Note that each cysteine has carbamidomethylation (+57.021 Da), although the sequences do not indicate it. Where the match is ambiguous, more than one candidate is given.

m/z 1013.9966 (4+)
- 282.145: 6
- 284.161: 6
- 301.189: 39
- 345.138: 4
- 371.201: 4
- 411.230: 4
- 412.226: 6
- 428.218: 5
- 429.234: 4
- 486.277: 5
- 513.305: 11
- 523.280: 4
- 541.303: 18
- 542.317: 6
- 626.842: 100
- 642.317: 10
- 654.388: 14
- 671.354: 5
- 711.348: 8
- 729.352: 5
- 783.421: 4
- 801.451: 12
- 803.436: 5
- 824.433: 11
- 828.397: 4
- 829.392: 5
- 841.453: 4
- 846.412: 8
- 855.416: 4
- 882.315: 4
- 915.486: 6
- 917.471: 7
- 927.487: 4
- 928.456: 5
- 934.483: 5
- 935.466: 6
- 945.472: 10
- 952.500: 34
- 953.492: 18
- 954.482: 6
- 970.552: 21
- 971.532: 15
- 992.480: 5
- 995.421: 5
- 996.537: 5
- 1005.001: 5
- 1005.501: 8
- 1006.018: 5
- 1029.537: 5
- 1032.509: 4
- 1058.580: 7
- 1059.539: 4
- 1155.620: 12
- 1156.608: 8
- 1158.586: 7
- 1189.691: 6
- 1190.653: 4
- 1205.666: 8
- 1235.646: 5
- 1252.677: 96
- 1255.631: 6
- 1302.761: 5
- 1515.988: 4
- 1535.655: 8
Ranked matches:
1. SPVSGILFNNEM(+15.99)DDFSSPSITNEFGVPPSPANFIQPGK (good, 90%)
Modified residues: oxidation on M12 | Molecular formula: C181H270N44O60S | Calculated monoisotopic mass: 4051.9150 Da | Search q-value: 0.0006 | Source protein: Glutathione hydrolase 1 proenzyme (GGT1, P19440) | Protein's organism: Homo sapiens | Residues the ladder does not order: S1-V3, M12-D14, F15-V26, P30-A31, N32-Q35, P36-K38
Annotation: 626.842 = y12(2+), 1252.677 = y12, 301.189 = y3, 541.303 = b6, 971.532 = y9, 654.388 = b7, 1155.620 = y11, 801.451 = b8, 513.305 = a6, 642.317 = int PSITNE, 1535.655 = b14, 1158.586 = b11, 1058.580 = y10, 915.486 = b9, 282.145 = int PPS, 412.226 = y4-NH3, 284.161 = b3, 428.218 = b5, 1029.537 = b10, 803.436 = y7, 486.277 = y9(2+), 671.354 = int PANFIQ, 1235.646 = y12-NH3, 371.201 = b4, 429.234 = y8-NH3(2+), 523.280 = b6-H2O

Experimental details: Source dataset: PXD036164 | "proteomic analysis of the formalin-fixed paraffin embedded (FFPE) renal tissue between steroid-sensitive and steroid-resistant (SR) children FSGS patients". In terms of species, the sample is from Homo sapiens. Sample conditions: material: kidney biopsy, formalin-fixed paraffin-embedded; clinical group: focal segmental glomerulosclerosis (children). The proteins had been digested by trypsin. Fragmentation: HCD; instrument: Q Exactive HF.